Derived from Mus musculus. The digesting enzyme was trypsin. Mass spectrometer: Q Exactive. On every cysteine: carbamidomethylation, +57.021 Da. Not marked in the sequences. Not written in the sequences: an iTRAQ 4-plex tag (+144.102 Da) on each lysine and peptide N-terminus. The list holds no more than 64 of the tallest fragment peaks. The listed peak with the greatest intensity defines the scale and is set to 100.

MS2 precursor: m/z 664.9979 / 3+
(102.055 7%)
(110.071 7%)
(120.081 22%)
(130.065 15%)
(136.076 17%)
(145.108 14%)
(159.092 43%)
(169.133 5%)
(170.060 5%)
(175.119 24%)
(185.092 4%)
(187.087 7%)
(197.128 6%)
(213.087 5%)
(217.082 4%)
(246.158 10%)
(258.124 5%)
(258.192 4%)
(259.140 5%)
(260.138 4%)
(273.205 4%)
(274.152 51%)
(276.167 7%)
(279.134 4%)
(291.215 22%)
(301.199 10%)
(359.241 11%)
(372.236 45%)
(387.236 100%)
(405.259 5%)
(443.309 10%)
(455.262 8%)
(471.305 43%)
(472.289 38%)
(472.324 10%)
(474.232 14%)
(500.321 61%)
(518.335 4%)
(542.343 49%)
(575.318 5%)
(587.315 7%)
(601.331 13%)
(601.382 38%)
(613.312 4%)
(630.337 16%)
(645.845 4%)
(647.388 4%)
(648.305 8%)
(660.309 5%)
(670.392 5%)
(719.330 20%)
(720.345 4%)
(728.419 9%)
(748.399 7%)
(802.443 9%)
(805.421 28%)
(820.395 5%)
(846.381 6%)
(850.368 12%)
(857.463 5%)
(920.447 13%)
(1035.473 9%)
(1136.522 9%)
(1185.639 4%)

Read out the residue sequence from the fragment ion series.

Neutral mass 1991.972 Da (precursor m/z 664.9979, 3+).

y ladder from the C-terminus, baseline water + proton = 19.018:
y1 175.119: +156.101 = R
y2 276.167: +101.048 = T
y4 472.289: +196.122 = possibly P + V (order not shown)
y5 601.331: +129.042 = E
y6 748.399: +147.068 = F
y7 805.421: +57.022 = G
y8 920.447: +115.026 = D
y9 1035.473: +115.026 = D
y10 1136.522: +101.049 = T
The whole peptide (MH+) lies 856.46 above the last y ion, matching a gap (residues unknown)

b-ion ladder, read starting at the N-terminus, from a single proton (1.007):
b(n) 301.199: +300.192 = possibly R, or G + V, after taking off the terminal +144.10 (order not shown)
b(n) 372.236: +71.037 = A
b(n) 471.305: +99.069 = V
b(n) 542.343: +71.038 = A
b(n) 728.419: +186.076 = W
b(n) 857.463: +129.044 = E

Putting the steps together: [gap 300.192]AVAWETDDGFE[gap 196.122]TR. This is not a full sequence.

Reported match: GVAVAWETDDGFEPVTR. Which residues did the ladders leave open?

300.192 Da is (itraq4)-GV, whose residues add up to 300.192.
196.122 Da is PV, whose residues add up to 196.121.
Whole peptide: calculated 1991.971 Da, measured 1991.972.

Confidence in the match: 99%
Identified fragments:
immonium E	102.055
immonium F	120.081
cleaved tag	145.108
immonium W	159.092
internal PV-CO	169.133
y1	175.119
internal PV	197.128
internal TD	217.082
internal AW	258.124
y2-NH3	259.140
a2	273.205
y2	276.167
b2	301.199
b3	372.236
a4	443.309
y4-NH3	455.262
b4	471.305
y4	472.289
b5	542.343
y5	601.331
b6	728.419
y6	748.399
y7	805.421
b7	857.463
y8	920.447
y9	1035.473
y10	1136.522